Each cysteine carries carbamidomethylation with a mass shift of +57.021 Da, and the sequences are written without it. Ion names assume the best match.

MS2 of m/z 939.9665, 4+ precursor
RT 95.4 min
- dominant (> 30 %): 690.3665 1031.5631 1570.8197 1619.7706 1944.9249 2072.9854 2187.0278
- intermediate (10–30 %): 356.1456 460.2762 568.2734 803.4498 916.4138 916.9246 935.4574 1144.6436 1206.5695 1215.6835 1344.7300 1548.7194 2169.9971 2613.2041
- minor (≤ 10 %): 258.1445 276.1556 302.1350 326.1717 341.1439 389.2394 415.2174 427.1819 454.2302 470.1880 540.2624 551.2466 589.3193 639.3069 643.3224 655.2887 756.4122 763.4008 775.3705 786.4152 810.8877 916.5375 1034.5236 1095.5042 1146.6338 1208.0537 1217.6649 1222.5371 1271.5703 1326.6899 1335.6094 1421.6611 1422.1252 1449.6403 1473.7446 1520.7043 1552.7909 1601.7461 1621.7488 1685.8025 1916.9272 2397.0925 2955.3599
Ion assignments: [(258.14, "y2-H2O"), (276.16, "y2"), (302.14, "internal-TEA"), (326.17, "internal-PDI"), (341.14, "internal-NPE"), (356.15, "internal-PEE"), (389.24, "y3"), (415.22, "internal-ITEA"), (427.18, "internal-PEEA"), (454.23, "internal-PDIQ"), (460.28, "y4"), (470.19, "internal-NPEE"), (540.26, "internal-PEEAL"), (568.27, "internal-PDIQN"), (589.32, "y5"), (655.29, "internal-PEEALD"), (690.37, "y6"), (763.40, "b7"), (786.42, "y7-NH3"), (803.45, "y7"), (916.54, "y8"), (935.46, "b9"), (1031.56, "y9"), (1034.52, "b10"), (1144.64, "y10"), (1206.57, "b12"), (1215.68, "y11"), (1335.61, "b13"), (1344.73, "y12"), (1548.72, "b16"), (1552.79, "y14-H2O"), (1570.82, "y14"), (1601.75, "b17-H2O"), (1619.77, "b17"), (1916.93, "a20"), (1944.92, "b20"), (2072.99, "b21"), (2170.00, "b22-NH3"), (2187.03, "b22"), (2613.20, "b26")]
Possible peptides:
- KKYGQSAGN[Deamidated]VGDEGGVAPDIQNPEEALDLITEAIEK (90%)
Mods: deamidation on N9
Theoretical neutral mass: 3755.8378 Da
Error: -0.2 ppm
Explained intensity: 85%
Protein: Enolase (SMACR_00379, A0A8S8ZQ61)
Location: 199-234
Neutral mass: 3755.837 Da

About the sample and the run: In terms of species, the sample is from Sordaria macrospora. The sample: strain: R19027 (wild type); genotype: wild type; genome: PRJNA391581; material: mycelium; time: 7 days; medium: BMM liquid medium; method: trypsin digestion, pH 8. The proteins were cleaved with trypsin.